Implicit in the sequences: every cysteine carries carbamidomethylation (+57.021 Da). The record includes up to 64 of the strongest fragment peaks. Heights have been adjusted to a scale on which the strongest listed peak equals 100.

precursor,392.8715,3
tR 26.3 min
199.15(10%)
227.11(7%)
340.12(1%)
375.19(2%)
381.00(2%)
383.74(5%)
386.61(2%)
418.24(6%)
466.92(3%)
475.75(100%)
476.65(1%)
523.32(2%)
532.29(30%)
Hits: {"IIDGVHNNER(+10)": "near certain, 99%"}
Modified residues: a heavy SILAC label on R10
Monoisotopic mass: 1175.5923 Da
Matched intensity: 92%
Cleavages seen: 3 of 9
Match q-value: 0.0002
Source protein: Probable endonuclease 4 (nfo, A6QHA0)
Position in protein: 163-172
Protein's organism: Staphylococcus aureus
Precursor neutral mass: 1175.593 Da
Residues the ladder does not order: G4-R10
Marked peaks:
418.24 y7^2
475.75 y8^2
532.29 y9^2
227.11 b2
466.92 y8-18^2
199.15 a2

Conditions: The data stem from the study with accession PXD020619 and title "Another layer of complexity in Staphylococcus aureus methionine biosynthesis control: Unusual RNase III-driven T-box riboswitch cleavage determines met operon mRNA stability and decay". This sample is of Staphylococcus aureus subsp. aureus str. Newman origin. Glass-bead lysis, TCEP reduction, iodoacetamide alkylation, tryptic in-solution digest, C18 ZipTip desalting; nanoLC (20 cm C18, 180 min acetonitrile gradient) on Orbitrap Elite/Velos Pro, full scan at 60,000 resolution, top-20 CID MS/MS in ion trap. The sample was digested using trypsin. Fragmentation = CID. Fragment masses are of low resolution, good to about 0.5 m/z.